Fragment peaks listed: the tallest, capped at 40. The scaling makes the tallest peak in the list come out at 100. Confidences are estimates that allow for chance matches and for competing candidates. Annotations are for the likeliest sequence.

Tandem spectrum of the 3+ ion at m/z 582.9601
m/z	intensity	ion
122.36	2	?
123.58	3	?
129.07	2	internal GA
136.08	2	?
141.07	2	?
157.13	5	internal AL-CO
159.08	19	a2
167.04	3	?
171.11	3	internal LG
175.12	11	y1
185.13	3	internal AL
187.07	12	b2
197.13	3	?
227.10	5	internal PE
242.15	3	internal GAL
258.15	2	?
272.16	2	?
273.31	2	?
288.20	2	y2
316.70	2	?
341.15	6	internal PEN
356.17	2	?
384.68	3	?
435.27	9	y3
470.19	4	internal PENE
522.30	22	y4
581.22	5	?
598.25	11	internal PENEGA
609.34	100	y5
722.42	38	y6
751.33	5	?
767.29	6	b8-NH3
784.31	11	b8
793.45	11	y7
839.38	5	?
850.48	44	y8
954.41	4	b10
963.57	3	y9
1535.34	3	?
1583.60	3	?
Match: DAPENEGALGAISSFLR
Match confidence: 0.99
Calculated monoisotopic mass: 1745.8584 Da | Cleavages seen: 10 of 16 | Source protein: Phage tail protein (Pden_1996, A1B3J4) | Residues: 432-448 | Protein's organism: Paracoccus denitrificans | Measured neutral mass: 1745.858 Da

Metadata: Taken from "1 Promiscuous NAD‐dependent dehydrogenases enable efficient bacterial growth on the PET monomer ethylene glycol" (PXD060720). The origin of the sample is Paracoccus denitrificans SD1. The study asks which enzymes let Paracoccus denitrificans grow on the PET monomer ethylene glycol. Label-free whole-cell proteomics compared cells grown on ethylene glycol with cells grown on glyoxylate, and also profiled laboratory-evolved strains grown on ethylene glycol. Experimental condition: material: cells. Digested with trypsin. For these measurements the instrument was Orbitrap Exploris 480 and fragmentation was done by HCD.